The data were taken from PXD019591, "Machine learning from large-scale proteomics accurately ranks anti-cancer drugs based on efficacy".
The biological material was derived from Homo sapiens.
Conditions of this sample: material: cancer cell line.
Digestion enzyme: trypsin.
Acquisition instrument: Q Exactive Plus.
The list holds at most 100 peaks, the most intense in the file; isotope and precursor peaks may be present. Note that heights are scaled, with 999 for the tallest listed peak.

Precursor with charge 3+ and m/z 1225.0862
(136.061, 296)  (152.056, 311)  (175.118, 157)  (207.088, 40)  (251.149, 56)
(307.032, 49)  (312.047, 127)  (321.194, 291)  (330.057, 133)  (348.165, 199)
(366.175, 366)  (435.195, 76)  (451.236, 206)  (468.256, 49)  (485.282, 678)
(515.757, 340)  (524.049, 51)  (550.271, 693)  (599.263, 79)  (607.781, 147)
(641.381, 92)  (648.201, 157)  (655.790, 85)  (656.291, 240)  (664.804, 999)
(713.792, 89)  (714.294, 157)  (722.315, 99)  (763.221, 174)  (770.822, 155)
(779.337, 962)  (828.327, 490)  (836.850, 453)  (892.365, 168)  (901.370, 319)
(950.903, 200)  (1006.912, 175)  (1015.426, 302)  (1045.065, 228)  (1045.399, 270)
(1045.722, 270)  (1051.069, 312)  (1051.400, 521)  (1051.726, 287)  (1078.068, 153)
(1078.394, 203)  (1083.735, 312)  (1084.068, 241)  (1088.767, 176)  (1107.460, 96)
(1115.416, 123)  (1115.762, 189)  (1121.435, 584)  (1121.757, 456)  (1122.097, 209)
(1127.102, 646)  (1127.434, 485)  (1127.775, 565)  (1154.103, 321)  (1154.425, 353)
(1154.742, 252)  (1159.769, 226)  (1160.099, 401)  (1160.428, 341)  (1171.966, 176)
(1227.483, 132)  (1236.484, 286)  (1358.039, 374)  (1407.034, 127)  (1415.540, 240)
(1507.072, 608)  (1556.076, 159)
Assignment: DLHS(+79.97)DDNEEES(+79.97)DEVEDNDNDS(+79.97)EMERPVNR
How sure: secure
Modified residues: phosphorylation on S4, phosphorylation on S11 and phosphorylation on S21; Monoisotopic mass: 3672.2394 Da; Error: -0.7 ppm; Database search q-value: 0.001; From protein: Protein AF-9 (MLLT3, P42568); Taxon: Homo sapiens; Precursor neutral mass: 3672.237 Da
Fragment assignments: 175.118 y1, 251.149 int. LH, 321.194 y5^2, 348.165 b3-18, 366.175 b3, 435.195 b4-98, 451.236 y7^2, 468.256 y4-17, 485.282 y4, 515.757 y8^2, 550.271 y9-98^2, 599.263 y9^2, 607.781 y10-98^2, 641.381 y5, 648.201 b5, 664.804 y11-98^2, 713.792 y11^2, 722.315 y12-98^2, 763.221 b6, 779.337 y13-98^2, 828.327 y13^2, 836.850 y14-98^2, 901.370 y15-98^2, 950.903 y16-98^2, 1015.426 y17-98^2, 1407.034 y23-98^2